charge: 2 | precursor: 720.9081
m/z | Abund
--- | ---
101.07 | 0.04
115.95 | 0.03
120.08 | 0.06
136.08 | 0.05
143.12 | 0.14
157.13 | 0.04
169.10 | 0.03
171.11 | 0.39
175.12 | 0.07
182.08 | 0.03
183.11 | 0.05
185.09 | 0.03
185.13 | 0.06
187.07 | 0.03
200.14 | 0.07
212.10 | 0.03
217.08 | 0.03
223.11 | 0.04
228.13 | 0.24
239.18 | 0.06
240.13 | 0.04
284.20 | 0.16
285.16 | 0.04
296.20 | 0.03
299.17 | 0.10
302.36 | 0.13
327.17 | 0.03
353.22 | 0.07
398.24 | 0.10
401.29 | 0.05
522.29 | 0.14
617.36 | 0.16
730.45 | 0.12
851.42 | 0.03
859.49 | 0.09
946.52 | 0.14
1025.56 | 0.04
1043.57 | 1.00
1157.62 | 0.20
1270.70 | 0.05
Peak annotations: 175.12: y1 +R, 401.29: y3 +LI, 617.36: y5 +SE, 730.45: y6 +I, 859.49: y7 +E, 946.52: y8 +S, 1043.57: y9 +P, 522.29: y9++, 1157.62: y10 +N, 1270.70: y11 +L, 171.11: b2 +VA, 284.20: b3 +L, 398.24: b4 +N, 1025.56: y9-H2O, 143.12: a2, 157.13: internal AL-CO, 185.09: internal PS, 185.13: internal AL, 200.14: internal LN-CO, 212.10: internal NP, 217.08: internal SE, 228.13: internal LN, 299.17: internal ALN
Match: VALNPSEISELIR - almost certain
Mods: none
Molecular formula: C63H109N17O21
Calculated monoisotopic mass: 1439.7984 Da
Precursor mass error: +2.3 ppm
Share of listed intensity explained: 81%
Backbone bonds with an ion: 9 of 12
Source protein: ATP synthase subunit alpha 2 (atpA2, Q5ZR99)
Location: 5-17
Cleavage: one end was not made by the enzyme

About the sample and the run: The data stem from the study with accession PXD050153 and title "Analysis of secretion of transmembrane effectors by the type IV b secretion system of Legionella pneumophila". The specimen is from Legionella pneumophila. Proteolytic enzyme: trypsin. The instrument was Q Exactive, and the fragmentation method was HCD.